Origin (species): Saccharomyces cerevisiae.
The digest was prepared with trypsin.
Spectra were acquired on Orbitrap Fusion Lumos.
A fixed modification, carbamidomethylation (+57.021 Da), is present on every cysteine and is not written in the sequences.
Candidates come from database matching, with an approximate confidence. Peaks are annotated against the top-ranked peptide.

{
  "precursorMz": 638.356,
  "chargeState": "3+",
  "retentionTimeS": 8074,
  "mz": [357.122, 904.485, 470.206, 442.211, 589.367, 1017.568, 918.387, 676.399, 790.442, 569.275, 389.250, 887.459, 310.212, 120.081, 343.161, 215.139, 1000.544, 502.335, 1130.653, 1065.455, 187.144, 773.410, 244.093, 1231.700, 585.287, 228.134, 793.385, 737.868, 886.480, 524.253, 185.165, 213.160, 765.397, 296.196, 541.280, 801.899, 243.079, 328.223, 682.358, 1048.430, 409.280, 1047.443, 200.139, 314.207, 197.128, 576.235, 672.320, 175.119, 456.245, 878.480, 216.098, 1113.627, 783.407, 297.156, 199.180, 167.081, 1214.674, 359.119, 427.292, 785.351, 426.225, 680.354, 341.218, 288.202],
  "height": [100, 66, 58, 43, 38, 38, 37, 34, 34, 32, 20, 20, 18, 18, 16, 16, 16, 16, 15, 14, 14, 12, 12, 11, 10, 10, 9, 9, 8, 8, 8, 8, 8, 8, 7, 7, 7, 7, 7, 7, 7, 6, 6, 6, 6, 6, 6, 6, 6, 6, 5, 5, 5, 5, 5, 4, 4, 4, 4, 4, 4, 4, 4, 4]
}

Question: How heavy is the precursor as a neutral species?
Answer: Neutral mass: 1912.046 Da; formula: (m/z − 1.00728) × 3.

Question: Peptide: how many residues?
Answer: A total of 17 residues.

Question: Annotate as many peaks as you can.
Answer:
y1: 175.119
int LV-CO: 185.165
int IT-CO: 187.144
int IT-H2O: 197.128
int NL-CO: 200.139
int LV: 213.160
int IT: 215.139
int NL: 228.134
b2: 243.079
y2: 288.202
int VIT-H2O: 296.196
int ITL-H2O: 310.212
int VIT: 314.207
int ITL: 328.223
int LLN: 341.218
b3: 357.122
y3: 389.250
int LVIT: 427.292
a4: 442.211
b4: 470.206
y4: 502.335
a5: 541.280
b5: 569.275
y5: 589.367
y6: 676.399
b6: 682.358
b7-H2O: 765.397
y7-NH3: 773.410
b7: 783.407
y7: 790.442
b8-H2O: 878.480
y8-H2O: 886.480
y8-NH3: 887.459
y8: 904.485
y9-NH3: 1000.544
y9: 1017.568
y10-NH3: 1113.627
y10: 1130.653
y11-NH3: 1214.674
y11: 1231.700

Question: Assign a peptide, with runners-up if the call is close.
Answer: [-17.0265]-QMNLVITLLNNSSITLR
Estimated probability: 99%

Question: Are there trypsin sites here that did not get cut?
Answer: Missed sites: 0.

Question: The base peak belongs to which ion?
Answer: The signal at m/z 357.122 corresponds to b3, namely the first 3 residues (QMN), charge 1+.